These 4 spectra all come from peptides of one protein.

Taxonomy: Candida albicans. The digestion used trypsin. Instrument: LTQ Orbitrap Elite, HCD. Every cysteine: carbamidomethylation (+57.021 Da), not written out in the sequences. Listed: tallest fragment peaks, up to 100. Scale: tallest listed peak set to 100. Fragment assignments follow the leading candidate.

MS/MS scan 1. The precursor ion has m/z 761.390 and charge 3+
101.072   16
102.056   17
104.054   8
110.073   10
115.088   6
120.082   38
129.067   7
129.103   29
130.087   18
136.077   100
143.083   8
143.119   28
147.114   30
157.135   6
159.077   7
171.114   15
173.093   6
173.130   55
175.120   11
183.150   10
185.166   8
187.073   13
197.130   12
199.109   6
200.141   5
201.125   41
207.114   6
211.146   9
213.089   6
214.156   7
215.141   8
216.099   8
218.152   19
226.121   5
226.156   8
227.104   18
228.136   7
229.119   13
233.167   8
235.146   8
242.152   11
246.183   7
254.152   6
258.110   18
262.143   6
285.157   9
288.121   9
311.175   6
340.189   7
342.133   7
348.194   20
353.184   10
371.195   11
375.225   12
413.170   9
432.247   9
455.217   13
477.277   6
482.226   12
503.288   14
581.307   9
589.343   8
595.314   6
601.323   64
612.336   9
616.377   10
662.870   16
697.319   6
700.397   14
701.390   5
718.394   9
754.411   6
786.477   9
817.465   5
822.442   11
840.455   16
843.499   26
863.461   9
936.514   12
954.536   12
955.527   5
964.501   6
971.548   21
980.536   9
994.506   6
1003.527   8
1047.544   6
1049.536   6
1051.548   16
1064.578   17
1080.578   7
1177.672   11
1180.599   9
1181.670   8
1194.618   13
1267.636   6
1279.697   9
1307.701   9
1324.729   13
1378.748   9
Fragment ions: 147.114 = y1; 262.143 = y2; 375.225 = y3; 601.323 = y5; 700.397 = y6; 863.461 = y7; 964.501 = y8; 1051.548 = y9; 1180.599 = y10; 242.152 = b2; 612.336 = b5; 840.455 = b7; 1003.527 = b8; 129.103 = y1-H2O; 130.087 = y1-NH3; 353.184 = b3-NH3; 482.226 = b4-NH3; 595.314 = b5-NH3; 822.442 = b7-H2O; 101.072 = a1; 214.156 = a2; 340.189 = internal-PEI; 371.195 = internal-IQE; 455.217 = internal-PEID; 102.056 = immonium E; 136.077 = immonium Y
Potential peptides:
#1 QIQEILDYVESTYVPEIDK, 99%

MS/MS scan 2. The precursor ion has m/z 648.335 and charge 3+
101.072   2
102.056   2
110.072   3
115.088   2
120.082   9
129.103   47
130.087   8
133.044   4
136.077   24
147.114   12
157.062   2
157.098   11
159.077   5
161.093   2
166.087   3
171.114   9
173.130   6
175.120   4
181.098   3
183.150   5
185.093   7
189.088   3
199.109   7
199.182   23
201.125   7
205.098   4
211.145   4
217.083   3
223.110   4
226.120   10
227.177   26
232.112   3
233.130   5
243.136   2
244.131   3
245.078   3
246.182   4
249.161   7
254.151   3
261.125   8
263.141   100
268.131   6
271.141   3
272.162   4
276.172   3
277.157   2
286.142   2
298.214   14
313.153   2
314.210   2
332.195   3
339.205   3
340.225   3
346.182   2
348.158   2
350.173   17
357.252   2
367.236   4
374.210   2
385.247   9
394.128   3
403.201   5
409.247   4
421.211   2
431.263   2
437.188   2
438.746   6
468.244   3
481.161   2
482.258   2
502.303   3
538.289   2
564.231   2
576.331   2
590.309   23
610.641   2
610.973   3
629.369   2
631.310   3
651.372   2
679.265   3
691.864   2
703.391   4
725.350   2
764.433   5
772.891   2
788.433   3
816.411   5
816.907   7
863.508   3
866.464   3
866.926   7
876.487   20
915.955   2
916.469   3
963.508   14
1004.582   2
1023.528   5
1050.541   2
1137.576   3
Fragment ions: 147.114 = y1; 246.182 = y2; 409.247 = y3; 538.289 = y4; 651.372 = y5; 876.487 = y7; 438.746 = y7++; 1004.582 = y8; 576.331 = y9++; 772.891 = y12++; 816.411 = y13++; 866.926 = y14++; 610.641 = y15+++; 211.145 = b2; 129.103 = y1-H2O; 130.087 = y1-NH3; 183.150 = a2; 101.072 = immonium Q; 102.056 = immonium E; 120.082 = immonium F; 136.077 = immonium Y; 610.973 = y15+++ iso1; 816.907 = y13++ iso1
Potential peptides:
#1 IPTSYDDFKPQIEYVK, 99%

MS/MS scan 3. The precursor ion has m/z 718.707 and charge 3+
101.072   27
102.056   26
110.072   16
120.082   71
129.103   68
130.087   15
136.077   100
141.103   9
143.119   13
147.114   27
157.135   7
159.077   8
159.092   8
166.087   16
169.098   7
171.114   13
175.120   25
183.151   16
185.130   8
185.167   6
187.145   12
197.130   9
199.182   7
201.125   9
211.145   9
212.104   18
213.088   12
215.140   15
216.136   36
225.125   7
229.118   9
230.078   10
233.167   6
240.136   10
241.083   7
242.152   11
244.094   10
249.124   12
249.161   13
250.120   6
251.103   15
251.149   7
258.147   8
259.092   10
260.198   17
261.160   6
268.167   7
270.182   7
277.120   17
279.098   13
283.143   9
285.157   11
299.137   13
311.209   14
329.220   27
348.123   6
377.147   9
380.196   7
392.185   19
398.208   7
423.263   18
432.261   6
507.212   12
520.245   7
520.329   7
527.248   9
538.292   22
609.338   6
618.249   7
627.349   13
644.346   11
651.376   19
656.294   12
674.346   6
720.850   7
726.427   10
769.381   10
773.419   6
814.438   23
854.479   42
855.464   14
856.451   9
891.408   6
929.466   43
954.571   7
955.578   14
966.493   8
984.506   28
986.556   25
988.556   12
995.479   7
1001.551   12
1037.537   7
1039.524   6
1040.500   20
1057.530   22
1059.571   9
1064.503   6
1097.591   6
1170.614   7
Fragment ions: 147.114 = y1; 260.198 = y2; 423.263 = y3; 538.292 = y4; 651.376 = y5; 814.438 = y6; 929.466 = y7; 1057.530 = y8; 1170.614 = y9; 216.136 = b2; 329.220 = b3; 627.349 = b6; 855.464 = b8; 984.506 = b9; 1097.591 = b10; 129.103 = y1-H2O; 130.087 = y1-NH3; 1039.524 = y8-H2O; 1040.500 = y8-NH3; 311.209 = b3-H2O; 609.338 = b6-H2O; 966.493 = b9-H2O; 299.137 = internal-PNS; 392.185 = internal-DYL; 398.208 = internal-PNSV; 507.212 = internal-DYLD; 520.245 = internal-LQDY; 527.248 = internal-PNSVE; 656.294 = internal-PNSVEE; 101.072 = immonium Q; 102.056 = immonium E; 136.077 = immonium Y
Potential peptides:
#1 SKIPNSVEELQDYLDYLK, 99%

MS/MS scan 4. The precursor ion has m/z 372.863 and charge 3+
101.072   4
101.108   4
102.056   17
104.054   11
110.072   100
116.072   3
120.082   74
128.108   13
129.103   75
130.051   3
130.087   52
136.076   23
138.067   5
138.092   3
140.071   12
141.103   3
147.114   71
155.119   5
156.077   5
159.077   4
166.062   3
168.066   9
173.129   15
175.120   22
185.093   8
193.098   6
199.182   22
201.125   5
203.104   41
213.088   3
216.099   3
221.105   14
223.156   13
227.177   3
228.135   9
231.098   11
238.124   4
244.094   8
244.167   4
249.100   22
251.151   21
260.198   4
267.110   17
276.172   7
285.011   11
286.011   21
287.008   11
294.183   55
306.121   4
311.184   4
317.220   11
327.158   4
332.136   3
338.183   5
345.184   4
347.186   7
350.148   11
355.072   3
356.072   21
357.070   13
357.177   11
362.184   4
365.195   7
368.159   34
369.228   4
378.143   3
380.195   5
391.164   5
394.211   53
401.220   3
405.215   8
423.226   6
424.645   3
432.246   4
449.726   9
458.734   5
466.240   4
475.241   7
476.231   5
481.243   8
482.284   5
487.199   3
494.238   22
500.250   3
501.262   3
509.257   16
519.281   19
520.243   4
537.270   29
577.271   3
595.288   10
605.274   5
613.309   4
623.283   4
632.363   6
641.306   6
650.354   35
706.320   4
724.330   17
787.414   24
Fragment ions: 147.114 = y1; 294.183 = y2; 423.226 = y3; 537.270 = y4; 650.354 = y5; 787.414 = y6; 394.211 = y6++; 458.734 = y7++; 509.257 = y8++; 201.125 = b2; 129.103 = y1-H2O; 130.087 = y1-NH3; 276.172 = y2-H2O; 405.215 = y3-H2O; 520.243 = y4-NH3; 449.726 = y7-H2O++; 500.250 = y8-H2O++; 173.129 = a2; 203.104 = internal-TE-CO; 213.088 = internal-TE-H2O; 216.099 = internal-NE-CO; 223.156 = internal-HL-CO; 228.135 = internal-LN; 231.098 = internal-TE; 244.094 = internal-NE; 249.100 = internal-EH-H2O; 251.151 = internal-HL; 267.110 = internal-EH; 350.148 = internal-TEH-H2O; 357.177 = internal-LNE; 362.184 = internal-EHL-H2O; 365.195 = internal-HLN; 368.159 = internal-TEH; 380.195 = internal-EHL; 391.164 = internal-NEF; 481.243 = internal-TEHL; 494.238 = internal-EHLN; 101.108 = immonium K; 102.056 = immonium E; 110.072 = immonium H; 120.082 = immonium F
Potential peptides:
#1 VTEHLNEFK, 99%

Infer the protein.
Snl1p (SNL1, Q59NB3).

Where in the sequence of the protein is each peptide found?
VTEHLNEFK (4-12), SKIPNSVEELQDYLDYLK (13-30), IPTSYDDFKPQIEYVK (33-48), QIQEILDYVESTYVPEIDK (112-130).

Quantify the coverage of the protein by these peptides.
Residues covered: 62; residues in the protein: 199; coverage: 31%.